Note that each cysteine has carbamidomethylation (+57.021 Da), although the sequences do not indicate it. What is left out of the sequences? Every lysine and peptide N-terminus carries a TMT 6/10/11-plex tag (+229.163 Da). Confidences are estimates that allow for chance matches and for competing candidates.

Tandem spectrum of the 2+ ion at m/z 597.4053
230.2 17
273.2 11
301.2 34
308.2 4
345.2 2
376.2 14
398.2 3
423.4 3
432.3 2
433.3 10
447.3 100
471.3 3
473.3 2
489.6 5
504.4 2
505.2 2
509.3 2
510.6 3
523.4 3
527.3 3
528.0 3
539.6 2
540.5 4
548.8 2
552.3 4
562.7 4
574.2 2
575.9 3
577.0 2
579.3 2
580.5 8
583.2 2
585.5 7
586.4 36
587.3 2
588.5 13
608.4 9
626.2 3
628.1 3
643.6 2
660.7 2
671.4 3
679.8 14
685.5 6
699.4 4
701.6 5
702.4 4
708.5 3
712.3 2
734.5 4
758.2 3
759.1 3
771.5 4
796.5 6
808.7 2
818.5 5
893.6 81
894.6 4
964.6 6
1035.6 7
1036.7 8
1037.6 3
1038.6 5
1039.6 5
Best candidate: APPIPLK (prob. 0.90); alternatively APPLPIK (prob. 0.05)
The I/L forms fit the peaks equally well.
PTMs: only the fixed ones; Chemical formula: C52[13C]8H102N10[15N]2O12; Intensity explained: 61%; Cleavages seen: 4 of 6; Neutral mass: 1192.796 Da; Order not fixed by the main ion series: P3-I4, P5-L6
Ions assigned for the leading candidate:
230.2 17 none
273.2 11 a1
301.2 34 b1
308.2 4 none
345.2 2 none
376.2 14 y1
398.2 3 b2
423.4 3 none
432.3 2 none
433.3 10 none
447.3 100 y6++
471.3 3 y2-H2O
473.3 2 none
489.6 5 none
504.4 2 none
505.2 2 none
509.3 2 none
510.6 3 none
523.4 3 none
527.3 3 none
528.0 3 none
539.6 2 none
540.5 4 none
548.8 2 none
552.3 4 none
562.7 4 none
574.2 2 none
575.9 3 none
577.0 2 none
579.3 2 none
580.5 8 none
583.2 2 none
585.5 7 none
586.4 36 y3
587.3 2 y3 M+1
588.5 13 precursor-H2O++
608.4 9 b4
626.2 3 none
628.1 3 none
643.6 2 none
660.7 2 none
671.4 3 none
679.8 14 none
685.5 6 none
699.4 4 none
701.6 5 none
702.4 4 none
708.5 3 none
712.3 2 none
734.5 4 none
758.2 3 none
759.1 3 none
771.5 4 none
796.5 6 y5
808.7 2 none
818.5 5 b6
893.6 81 y6
894.6 4 y6 M+1
964.6 6 none
1035.6 7 none
1036.7 8 none
1037.6 3 none
1038.6 5 none
1039.6 5 none

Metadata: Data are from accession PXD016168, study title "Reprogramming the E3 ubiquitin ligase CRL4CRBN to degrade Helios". Derived from Homo sapiens. Recorded for this sample: run type: fraction series; strain: Jurkat; material: cells; health: T-cell acute lymphoblastic leukemia cell line; time: 4 hours; tmt channels: vehicle (DMSO) x3, ALV1 1 µM, ALV2 1 µM; fraction: 5. Proteolysis was carried out with trypsin. Instrument = Orbitrap Fusion Lumos; fragmentation = CID. MS2 resolution: low (0.5 m/z tolerance).